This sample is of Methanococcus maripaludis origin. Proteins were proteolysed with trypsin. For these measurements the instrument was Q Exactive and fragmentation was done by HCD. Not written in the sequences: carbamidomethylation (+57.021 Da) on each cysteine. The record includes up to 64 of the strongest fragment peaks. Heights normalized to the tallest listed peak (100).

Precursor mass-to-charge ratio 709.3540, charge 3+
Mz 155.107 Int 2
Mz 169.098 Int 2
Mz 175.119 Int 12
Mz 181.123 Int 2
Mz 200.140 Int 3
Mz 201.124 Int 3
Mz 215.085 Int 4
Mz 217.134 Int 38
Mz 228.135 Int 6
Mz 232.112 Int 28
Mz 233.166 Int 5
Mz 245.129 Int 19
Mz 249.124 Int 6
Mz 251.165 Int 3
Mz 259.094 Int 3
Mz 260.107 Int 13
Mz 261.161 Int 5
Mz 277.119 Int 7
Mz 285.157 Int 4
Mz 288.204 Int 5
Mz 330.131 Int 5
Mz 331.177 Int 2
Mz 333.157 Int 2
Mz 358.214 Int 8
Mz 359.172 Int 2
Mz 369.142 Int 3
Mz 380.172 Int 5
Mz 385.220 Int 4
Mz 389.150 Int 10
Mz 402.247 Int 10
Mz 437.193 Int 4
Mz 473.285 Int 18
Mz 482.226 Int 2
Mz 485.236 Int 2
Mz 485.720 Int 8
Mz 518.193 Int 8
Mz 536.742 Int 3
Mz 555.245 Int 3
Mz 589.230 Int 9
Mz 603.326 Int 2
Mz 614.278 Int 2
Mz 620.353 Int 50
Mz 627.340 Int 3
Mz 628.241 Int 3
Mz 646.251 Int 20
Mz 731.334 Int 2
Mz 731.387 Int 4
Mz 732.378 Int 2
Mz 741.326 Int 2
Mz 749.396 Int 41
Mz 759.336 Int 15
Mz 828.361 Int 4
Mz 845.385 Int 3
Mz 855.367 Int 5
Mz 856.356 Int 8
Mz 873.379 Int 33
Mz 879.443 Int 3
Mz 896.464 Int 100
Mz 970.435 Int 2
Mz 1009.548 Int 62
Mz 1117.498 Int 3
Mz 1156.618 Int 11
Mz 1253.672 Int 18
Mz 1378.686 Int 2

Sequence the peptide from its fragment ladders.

Precursor neutral mass is 2125.040 Da (m/z 709.3540, charge state 3+).

Here is the y series, read from the C-terminus and starting from water plus a proton (19.018):
y1 175.119: +156.101 = R
y2 288.204: +113.085 = L/I
y3 402.247: +114.043 = N
y4 473.285: +71.038 = A
y5 620.353: +147.068 = F
y6 749.396: +129.043 = E
y7 896.464: +147.068 = F
y8 1009.548: +113.084 = L/I
y9 1156.618: +147.070 = F
y10 1253.672: +97.054 = P
What is left from the last y ion to MH+: 872.38 = an unread stretch

b series | from N-terminus | start H+ (1.007):
b2 260.107: +259.100 = perhaps C(+57.02) + V, or M + Q (order unknown)
b3 389.150: +129.043 = E
b4 518.193: +129.043 = E
b5 589.230: +71.037 = A
b6 646.251: +57.021 = G
b7 759.336: +113.085 = L/I
b8 873.379: +114.043 = N
b9 970.435: +97.056 = P
b10 1117.498: +147.063 = F

The steps fix [gap 259.100]EEAGLNPFLFEFANLR, where a mass stands for residues that they leave open. L = Leu or Ile.

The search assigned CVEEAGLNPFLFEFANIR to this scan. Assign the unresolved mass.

- C[Carbamidomethyl]V: calculated 259.099, observed 259.100
Total: 2125.030 Da calculated, 2125.040 Da from the precursor.

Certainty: very strong
Fragment ions: 175.119 y1, 200.140 internal LN-CO, 217.134 internal PF-CO, 228.135 internal LN, 232.112 a2, 233.166 internal FL-CO, 245.129 internal PF, 249.124 internal FE-CO, 259.094 internal EE, 260.107 b2, 261.161 internal FL, 277.119 internal FE, 285.157 internal GLN, 288.204 y2, 330.131 internal EEA, 333.157 internal FAN, 358.214 internal PFL, 359.172 internal NPF, 385.220 y3-NH3, 389.150 b3, 402.247 y3, 473.285 y4, 518.193 b4, 589.230 b5, 603.326 y5-NH3, 620.353 y5, 627.340 y10²⁺, 628.241 b6-H2O, 646.251 b6, 731.387 y6-H2O, 741.326 b7-H2O, 749.396 y6, 759.336 b7, 845.385 a8, 855.367 b8-H2O, 856.356 b8-NH3, 873.379 b8, 879.443 y7-NH3, 896.464 y7, 970.435 b9, 1009.548 y8, 1117.498 b10, 1156.618 y9, 1253.672 y10